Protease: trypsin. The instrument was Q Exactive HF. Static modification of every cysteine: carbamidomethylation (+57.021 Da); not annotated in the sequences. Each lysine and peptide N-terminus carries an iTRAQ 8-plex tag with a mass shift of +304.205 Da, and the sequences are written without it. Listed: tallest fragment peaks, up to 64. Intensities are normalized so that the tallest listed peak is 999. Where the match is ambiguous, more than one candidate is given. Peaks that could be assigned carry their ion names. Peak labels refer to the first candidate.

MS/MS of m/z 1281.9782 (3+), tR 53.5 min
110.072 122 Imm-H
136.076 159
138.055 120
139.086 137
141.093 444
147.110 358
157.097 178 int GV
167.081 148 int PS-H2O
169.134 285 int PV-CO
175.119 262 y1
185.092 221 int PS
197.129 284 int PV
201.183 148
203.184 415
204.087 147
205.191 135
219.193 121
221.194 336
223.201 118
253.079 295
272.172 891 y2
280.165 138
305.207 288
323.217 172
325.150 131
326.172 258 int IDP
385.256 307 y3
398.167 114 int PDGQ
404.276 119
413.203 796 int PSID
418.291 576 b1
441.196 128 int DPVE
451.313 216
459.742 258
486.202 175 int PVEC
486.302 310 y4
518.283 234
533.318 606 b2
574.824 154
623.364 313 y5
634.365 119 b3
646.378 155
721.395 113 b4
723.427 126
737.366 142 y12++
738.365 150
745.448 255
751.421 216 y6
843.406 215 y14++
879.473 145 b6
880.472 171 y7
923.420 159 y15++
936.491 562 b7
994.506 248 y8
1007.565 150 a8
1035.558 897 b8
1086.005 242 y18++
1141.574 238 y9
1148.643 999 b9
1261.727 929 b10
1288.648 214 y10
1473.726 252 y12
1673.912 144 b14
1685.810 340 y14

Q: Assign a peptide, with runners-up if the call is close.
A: IDTSGTGVLLPSIDPVECPDGQFFNEQHTLPR, 99%

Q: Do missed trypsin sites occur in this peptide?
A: No.

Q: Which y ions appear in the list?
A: y1, y2, y3, y4, y5, y6, y7, y8, y9, y10, y12, y14, y15 and y18.

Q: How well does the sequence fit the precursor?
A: +0.9 ppm, based on a calculated m/z of 1281.9770.

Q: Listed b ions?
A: b1, b2, b3, b4, b6, b7, b8, b9, b10 and b14.